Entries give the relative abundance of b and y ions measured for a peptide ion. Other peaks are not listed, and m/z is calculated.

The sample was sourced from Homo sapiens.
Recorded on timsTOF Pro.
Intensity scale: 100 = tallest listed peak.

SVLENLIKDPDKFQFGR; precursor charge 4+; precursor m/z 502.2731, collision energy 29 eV
379.209=100 [y3]
507.267=48 [y4]
654.336=71 [y5]
675.862=95 [y11(2+)]
732.404=99 [y12(2+)]
782.431=71 [y6]
897.458=50 [y7]
994.510=69 [y8]
1109.537=40 [y9]
1237.632=33 [y10]

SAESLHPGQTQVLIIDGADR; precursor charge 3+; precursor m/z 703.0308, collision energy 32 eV
380.203=100 [y7(2+)]
418.204=47 [y4]
504.741=50 [b10(2+)]
533.231=56 [y5]
568.770=64 [b11(2+)]
618.304=46 [b12(2+)]
646.315=31 [y6]
674.846=79 [b13(2+)]
731.388=44 [b14(2+)]
741.899=54 [y14(2+)]
759.400=54 [y7]
779.368=38 [b8]
866.971=59 [y16(2+)]
872.484=100 [y8]
873.955=44 [b17(2+)]
907.427=58 [b9]
910.487=35 [y17(2+)]
971.552=43 [y9]
975.008=75 [y18(2+)]
1008.474=14 [b10]
1099.611=16 [y10]
1136.533=49 [b11]
1235.601=69 [b12]
1348.686=37 [b13]
1385.738=36 [y13]

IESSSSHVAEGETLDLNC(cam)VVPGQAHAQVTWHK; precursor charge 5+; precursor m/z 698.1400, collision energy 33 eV
284.172=74 [y2]
330.166=17 [b3]
417.198=68 [b4]
470.251=36 [y3]
571.299=53 [y4]
603.312=60 [y10(2+)]
607.270=66 [b12(2+)]
631.823=92 [y11(2+)]
657.794=76 [b13(2+)]
670.367=54 [y5]
680.349=100 [y12(2+)]
728.321=43 [b7]
729.884=49 [y13(2+)]
771.850=29 [b15(2+)]
779.418=65 [y14(2+)]
798.426=40 [y6]
827.389=47 [b8]
828.392=80 [b16(2+)]
869.463=48 [y7]
885.413=25 [b17(2+)]
898.427=17 [b9]
1006.522=44 [y8]
1027.469=6 [b10]
1077.559=12 [y9]
1084.491=28 [b11]
1141.534=18 [b22(2+)]
1213.533=47 [b12]
1314.581=40 [b13]
1359.692=24 [y12]
1427.665=33 [b14]
1458.693=32 [b28(2+)]

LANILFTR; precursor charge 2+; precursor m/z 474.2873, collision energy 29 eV
276.167=100 [y2]
299.171=96 [b3]
423.235=66 [y3]
536.319=90 [y4]
649.403=27 [y5]
763.446=85 [y6]
834.483=58 [y7]

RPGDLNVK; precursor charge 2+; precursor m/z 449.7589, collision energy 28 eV
360.224=25 [y3]
426.210=59 [b4]
473.308=58 [y4]
539.294=55 [b5]
653.337=100 [b6]
742.409=24 [y7]
752.405=13 [b7]

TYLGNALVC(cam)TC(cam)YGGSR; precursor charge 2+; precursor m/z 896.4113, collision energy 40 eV
265.118=100 [b2]
378.202=48 [b3]
435.224=41 [b4]
539.257=41 [y5]
549.267=55 [b5]
620.304=86 [b6]
733.388=29 [b7]
800.336=70 [y7]
960.366=54 [y8]
1059.435=41 [y9]
1172.519=39 [y10]
1243.556=33 [y11]
1414.620=15 [y13]
1416.629=24 [b12]

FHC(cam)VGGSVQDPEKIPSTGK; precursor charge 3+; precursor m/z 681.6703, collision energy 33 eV
301.131=89 [b5(2+)]
365.727=100 [y7(2+)]
373.158=88 [b7(2+)]
693.367=76 [y13(2+)]
730.446=91 [y7]
859.488=32 [y8]
1184.515=57 [b11]
1313.558=52 [b12]

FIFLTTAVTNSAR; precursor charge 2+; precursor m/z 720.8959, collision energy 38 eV
261.160=49 [b2]
408.228=57 [b3]
521.312=67 [b4]
548.279=35 [y5]
647.347=75 [y6]
718.384=47 [y7]
819.432=100 [y8]
920.480=51 [y9]
1033.564=82 [y10]
1180.632=81 [y11]

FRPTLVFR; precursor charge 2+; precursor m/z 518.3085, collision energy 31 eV
304.177=62 [b2]
322.187=95 [y2]
502.277=57 [b4]
534.340=52 [y4]
615.361=100 [b5]
635.388=89 [y5]
714.430=62 [b6]
732.440=89 [y6]
861.498=53 [b7]

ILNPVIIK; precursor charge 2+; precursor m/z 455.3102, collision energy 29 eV
341.218=79 [b3]
438.271=95 [b4]
537.340=47 [b5]
650.424=100 [b6]
683.445=67 [y6]
796.529=78 [y7]

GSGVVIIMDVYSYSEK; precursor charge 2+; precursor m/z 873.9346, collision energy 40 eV
301.151=83 [b4]
363.187=52 [y3]
400.219=44 [b5]
513.303=46 [b6]
526.251=43 [y4]
613.283=31 [y5]
626.387=32 [b7]
757.428=23 [b8]
776.346=6 [y6]
990.441=84 [y8]
1121.482=100 [y9]
1234.566=46 [y10]
1347.650=52 [y11]
1446.719=38 [y12]

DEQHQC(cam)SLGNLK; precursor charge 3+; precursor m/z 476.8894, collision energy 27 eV
431.261=44 [y4]
510.194=59 [b4]
631.377=57 [y6]
638.253=35 [b5]
657.317=100 [y11(2+)]
791.408=46 [y7]
885.316=42 [b7]
919.467=43 [y8]